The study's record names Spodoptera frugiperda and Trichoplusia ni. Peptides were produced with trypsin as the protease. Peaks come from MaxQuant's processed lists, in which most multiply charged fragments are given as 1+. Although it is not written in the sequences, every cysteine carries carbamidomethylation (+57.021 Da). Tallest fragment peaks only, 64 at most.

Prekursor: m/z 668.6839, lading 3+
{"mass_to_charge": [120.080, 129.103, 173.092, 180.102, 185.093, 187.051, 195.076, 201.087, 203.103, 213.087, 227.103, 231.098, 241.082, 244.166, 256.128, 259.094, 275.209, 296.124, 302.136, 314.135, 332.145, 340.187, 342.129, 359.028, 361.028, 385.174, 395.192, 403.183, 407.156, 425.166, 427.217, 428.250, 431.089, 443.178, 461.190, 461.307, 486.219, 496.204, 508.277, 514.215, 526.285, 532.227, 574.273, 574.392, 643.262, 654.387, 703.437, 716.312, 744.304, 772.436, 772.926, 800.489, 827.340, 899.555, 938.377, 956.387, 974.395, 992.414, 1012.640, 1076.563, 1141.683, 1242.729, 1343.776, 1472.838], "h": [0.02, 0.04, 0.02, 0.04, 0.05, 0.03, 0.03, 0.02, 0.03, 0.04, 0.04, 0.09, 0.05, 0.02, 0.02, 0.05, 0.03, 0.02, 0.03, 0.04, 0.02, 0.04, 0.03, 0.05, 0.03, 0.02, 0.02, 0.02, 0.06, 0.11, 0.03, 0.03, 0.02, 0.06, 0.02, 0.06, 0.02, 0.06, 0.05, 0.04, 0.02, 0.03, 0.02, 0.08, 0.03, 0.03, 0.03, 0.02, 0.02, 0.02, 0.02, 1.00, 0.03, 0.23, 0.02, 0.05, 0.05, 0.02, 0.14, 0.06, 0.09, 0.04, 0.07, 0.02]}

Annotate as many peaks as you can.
{"y1-18": 129.10, "TA internal": 173.09, "TT-18 internal": 185.09, "AE internal": 201.09, "TT internal": 203.10, "PE internal": 227.10, "a2": 231.10, "b2-18": 241.08, "b2": 259.09, "y2": 275.21, "TAE internal": 302.14, "a3": 332.15, "PEI internal": 340.19, "b3-18": 342.13, "ETTA internal": 403.18, "PEIS internal": 427.22, "b4-18": 443.18, "b4": 461.19, "y4": 461.31, "b5-18": 514.22, "PEISV internal": 526.29, "b5": 532.23, "y5": 574.39, "b6-18": 643.26, "PEISVK internal": 654.39, "y6": 703.44, "b7-18": 744.30, "y14^2": 772.44, "y7": 800.49, "y8": 899.56, "b9-18": 974.40, "b9": 992.41, "y9": 1012.64, "y10": 1141.68, "y11": 1242.73, "y12": 1343.78, "y13": 1472.84}

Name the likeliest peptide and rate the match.
EETTAETTEIVPEISVKK
Reliability: 99%